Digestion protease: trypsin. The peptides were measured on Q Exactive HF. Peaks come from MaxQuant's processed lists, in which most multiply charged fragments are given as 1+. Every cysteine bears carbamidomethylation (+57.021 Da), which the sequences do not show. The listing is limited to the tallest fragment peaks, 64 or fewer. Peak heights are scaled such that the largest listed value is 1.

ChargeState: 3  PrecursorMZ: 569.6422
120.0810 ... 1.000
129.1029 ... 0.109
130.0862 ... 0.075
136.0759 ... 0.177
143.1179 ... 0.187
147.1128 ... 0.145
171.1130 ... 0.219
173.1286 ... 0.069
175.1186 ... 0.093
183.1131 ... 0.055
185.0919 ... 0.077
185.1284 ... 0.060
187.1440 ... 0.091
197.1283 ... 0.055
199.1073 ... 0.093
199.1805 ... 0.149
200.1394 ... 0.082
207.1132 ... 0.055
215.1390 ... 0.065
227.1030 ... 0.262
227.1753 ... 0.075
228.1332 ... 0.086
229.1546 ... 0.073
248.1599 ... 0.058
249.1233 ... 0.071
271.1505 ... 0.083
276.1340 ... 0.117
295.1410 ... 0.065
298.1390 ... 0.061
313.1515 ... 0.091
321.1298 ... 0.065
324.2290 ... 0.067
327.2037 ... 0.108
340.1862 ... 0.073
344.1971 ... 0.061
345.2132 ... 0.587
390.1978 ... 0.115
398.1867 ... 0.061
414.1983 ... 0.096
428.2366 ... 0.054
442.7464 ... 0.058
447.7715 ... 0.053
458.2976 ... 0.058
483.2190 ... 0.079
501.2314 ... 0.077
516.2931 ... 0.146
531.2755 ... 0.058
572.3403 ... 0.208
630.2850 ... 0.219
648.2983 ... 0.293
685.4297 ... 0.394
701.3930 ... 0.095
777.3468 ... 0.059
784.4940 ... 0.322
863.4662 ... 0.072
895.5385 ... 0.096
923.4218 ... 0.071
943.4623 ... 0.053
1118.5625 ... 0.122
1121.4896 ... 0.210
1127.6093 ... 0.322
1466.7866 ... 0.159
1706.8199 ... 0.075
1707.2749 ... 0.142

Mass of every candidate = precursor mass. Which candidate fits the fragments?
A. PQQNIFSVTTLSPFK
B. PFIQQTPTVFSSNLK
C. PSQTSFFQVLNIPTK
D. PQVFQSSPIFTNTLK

PSQTSFFQVLNIPTK, candidate C. b and y ions with a match: 1 for A, 1 for B, 13 for C and 1 for D.

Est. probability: 0.99
Matched peaks: 120.0810: F immonium | 345.2132: y3 | 685.4297: y6 | 784.4940: y7 | 648.2983: b6 | 171.1130: int. PT-CO | 630.2850: b6-H2O | 572.3403: y5 | 147.1128: y1 | 276.1340: int. FQ | 129.1029: y1-H2O | 327.2037: y3-H2O | 414.1983: b4 | 199.1073: int. PT | 313.1515: b3 | 228.1332: int. QV | 200.1394: int. QV-CO | 483.2190: b5-H2O | 185.0919: b2 | 501.2314: b5 | 130.0862: y1-NH3 | 923.4218: b8 | 295.1410: b3-H2O | 248.1599: y2 | 458.2976: y4 | 447.7715: y8-H2O²⁺